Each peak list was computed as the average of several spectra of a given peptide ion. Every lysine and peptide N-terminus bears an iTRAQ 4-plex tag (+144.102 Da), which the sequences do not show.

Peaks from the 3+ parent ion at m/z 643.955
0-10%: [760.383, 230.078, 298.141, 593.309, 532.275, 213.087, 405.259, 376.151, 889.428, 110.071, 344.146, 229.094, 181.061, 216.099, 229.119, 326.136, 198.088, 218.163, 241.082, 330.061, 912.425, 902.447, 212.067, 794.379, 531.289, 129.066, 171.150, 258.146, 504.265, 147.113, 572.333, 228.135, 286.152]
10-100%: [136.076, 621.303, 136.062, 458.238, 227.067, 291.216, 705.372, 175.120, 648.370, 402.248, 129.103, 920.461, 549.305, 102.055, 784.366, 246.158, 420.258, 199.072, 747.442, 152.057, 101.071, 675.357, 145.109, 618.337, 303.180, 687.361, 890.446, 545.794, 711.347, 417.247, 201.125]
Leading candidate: TPDYYQSQSS(ph)FVQR (prob. 80%); or TPDYYQSQS(ph)SFVQR (prob. 15%)
Assignments, assuming the first: 175.120: y1 | 303.180: y2 | 402.248: y3 | 246.158: b1 | 458.238: b3 | 621.303: b4 | 784.366: b5 | 912.425: b6 | 286.152: y2-NH3 | 618.337: y5-H3PO4 | 705.372: y6-H3PO4 | 920.461: y8-H3PO4 | 218.163: a1 | 593.309: a4 | 198.088: internal QS-H2O | 213.087: internal PD | 216.099: internal QS | 228.135: internal VQ | 376.151: internal PDY | 101.071: imm Q | 136.076: imm Y | 145.109: tag ion

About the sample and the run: Sample species: Plasmodium falciparum. How were the ions fragmented? By HCD.